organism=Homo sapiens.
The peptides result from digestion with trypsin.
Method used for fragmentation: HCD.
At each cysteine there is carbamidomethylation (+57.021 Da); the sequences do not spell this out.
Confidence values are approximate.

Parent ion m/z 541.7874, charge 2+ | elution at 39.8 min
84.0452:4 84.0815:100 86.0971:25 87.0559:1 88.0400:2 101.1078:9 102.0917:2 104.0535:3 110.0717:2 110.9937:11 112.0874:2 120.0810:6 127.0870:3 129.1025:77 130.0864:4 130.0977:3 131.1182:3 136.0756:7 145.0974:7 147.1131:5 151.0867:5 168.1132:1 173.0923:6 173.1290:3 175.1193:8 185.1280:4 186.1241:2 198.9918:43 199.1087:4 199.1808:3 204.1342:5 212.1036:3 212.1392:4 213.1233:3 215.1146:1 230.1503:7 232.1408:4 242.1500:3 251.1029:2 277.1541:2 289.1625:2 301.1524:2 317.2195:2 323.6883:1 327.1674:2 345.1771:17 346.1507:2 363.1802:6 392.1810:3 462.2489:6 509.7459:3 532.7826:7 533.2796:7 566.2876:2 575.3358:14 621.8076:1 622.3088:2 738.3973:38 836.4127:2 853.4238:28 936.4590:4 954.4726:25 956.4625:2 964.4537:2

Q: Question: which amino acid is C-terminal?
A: Arginine [R].

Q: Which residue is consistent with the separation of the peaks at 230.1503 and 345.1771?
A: Delta = 115.0268; match: asparagine (N) with deamidation (residue mass 115.0269).

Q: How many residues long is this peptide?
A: Number of residues: 9.

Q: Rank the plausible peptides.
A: {"KTN[+0.9840]YLVMGR": 0.99}

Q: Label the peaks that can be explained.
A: imm(K-NH3) (84.0815) | imm(L/I) (86.0971) | a1+ (101.1078) | imm(M) (104.0535) | imm(R-NH3) (112.0874) | imm(Y) (136.0756) | y1+ (175.1193) | b2-H2O+ (212.1392) | b2-NH3+ (213.1233) | y2-NH3+ (215.1146) | b2+ (230.1503) | y2+ (232.1408) | int. YL (277.1541) | b3-H2O+ (327.1674) | b3+ (345.1771) | y3-NH3+ (346.1507) | y3+ (363.1802) | int. N[+0.9840]YL (392.1810) | y4+ (462.2489) | parent-H2O++ (532.7826) | parent-NH3++ (533.2796) | y5+ (575.3358) | y6+ (738.3973) | y7+ (853.4238) | y8-H2O+ (936.4590) | y8+ (954.4726)

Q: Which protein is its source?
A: Replication factor C subunit 1 (RFC1, P35251), residues 444 to 452.

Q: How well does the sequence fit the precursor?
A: The theoretical value, m/z 541.7868, yields a relative error of +1.1 ppm.

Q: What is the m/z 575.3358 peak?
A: m/z: 575.3358 | Ion: y5+ | Description: the last 5 residues (LVMGR), charge 1+

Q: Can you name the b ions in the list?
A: b2 and b3.